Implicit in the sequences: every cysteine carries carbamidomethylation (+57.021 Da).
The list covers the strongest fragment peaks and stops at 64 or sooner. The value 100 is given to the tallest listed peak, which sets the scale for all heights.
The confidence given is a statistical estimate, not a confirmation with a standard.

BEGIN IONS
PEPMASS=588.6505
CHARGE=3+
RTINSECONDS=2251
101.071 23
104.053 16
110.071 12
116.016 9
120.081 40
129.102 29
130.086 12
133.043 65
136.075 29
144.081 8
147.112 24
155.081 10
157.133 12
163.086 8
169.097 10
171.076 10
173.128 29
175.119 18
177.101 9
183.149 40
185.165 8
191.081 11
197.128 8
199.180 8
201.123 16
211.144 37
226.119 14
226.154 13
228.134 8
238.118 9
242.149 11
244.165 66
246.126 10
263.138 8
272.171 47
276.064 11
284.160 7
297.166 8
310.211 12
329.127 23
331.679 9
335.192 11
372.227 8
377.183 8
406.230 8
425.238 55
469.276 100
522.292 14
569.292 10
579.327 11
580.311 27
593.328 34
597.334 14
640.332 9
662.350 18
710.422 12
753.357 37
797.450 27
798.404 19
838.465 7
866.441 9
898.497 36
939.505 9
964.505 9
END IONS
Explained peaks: 101.071 imm Q, 129.102 y1-H2O, 130.086 y1-NH3, 133.043 imm C(cam), 147.112 y1, 155.081 internal PG, 169.097 internal PA, 173.128 internal SI-CO, 183.149 a2, 201.123 internal SI, 211.144 b2, 226.119 internal QP, 226.154 y2-H2O, 242.149 internal IQ, 244.165 y2, 310.211 b3, 329.127 internal PAC, 372.227 y4, 425.238 b4, 469.276 y5, 522.292 b5, 580.311 y6-NH3, 593.328 b6, 597.334 y6, 710.422 y7, 753.357 b7, 797.450 y8, 866.441 b8, 898.497 y9
Leading candidate: PLVDPACITSIQPGAPK
Confidence: high, 99%
Mods: only the fixed ones
Formula: C78H130N20O24S
Precursor error: +0.5 ppm
Intensity explained: 65%
Neutral mass: 1762.930 Da
Order not fixed by the main ion series: P1-L2, G14-A15

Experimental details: Species: Homo sapiens. Sample details: run type: fraction series; strain: MHCC97H; material: cells; health: hepatocellular carcinoma; method: Q Exactive, data-dependent LC-MS/MS. Peptide fragmentation: HCD.